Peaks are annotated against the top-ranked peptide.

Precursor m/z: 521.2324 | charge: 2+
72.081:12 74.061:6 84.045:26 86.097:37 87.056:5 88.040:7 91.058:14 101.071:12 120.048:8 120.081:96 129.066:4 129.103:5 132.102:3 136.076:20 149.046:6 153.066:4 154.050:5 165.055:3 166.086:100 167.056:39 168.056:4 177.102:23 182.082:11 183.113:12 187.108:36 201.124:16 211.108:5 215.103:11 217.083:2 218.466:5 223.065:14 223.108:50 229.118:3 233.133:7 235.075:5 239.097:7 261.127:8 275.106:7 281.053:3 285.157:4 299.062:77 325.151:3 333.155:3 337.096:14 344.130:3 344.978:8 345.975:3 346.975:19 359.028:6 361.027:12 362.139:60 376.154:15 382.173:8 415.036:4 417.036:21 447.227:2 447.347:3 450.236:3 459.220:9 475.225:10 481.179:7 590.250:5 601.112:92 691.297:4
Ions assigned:
y1 +F	166.09
y2 +G	223.11
b2 +DV	215.10
b3 +M(ox)	362.14
b4 +I	475.23
b5 +D	590.25
b6 +T	691.30
y3-H2O	333.16
b3-H2O	344.13
a1	88.04
a2	187.11
a4	447.23
int. ID-CO	201.12
int. DT	217.08
int. ID	229.12
int. M(ox)I-CO	233.13
int. M(ox)I	261.13
int. M(ox)ID	376.15
imm(V)	72.08
imm(T)	74.06
imm(Q-NH3)	84.05
imm(L/I)	86.10
imm(Q)	101.07
imm(F)	120.08
Peptide call: DVM(ox)IDTQGF (prob. 99%)
Mods: oxidation on M3
Formula: C44H68N10O17S
Monoisotopic mass: 1040.4485 Da
Cleavages seen: 7 of 8
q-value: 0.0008
Source protein: ATP-dependent RNA helicase DDX25 (DDX25, Q9UHL0)
Observed mass: 1040.450 Da

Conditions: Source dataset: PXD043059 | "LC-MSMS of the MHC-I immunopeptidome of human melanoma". Taxonomy: Homo sapiens. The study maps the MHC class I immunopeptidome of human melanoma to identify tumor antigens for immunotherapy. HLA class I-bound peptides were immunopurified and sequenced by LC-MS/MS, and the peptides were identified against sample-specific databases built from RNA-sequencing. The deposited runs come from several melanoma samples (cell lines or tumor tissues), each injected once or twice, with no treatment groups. Conditions of this sample: extract: MHC class I immunoprecipitated peptides. The peptides under study were measured in the absence of a protease digestion step. Spectrometer: orbitrap.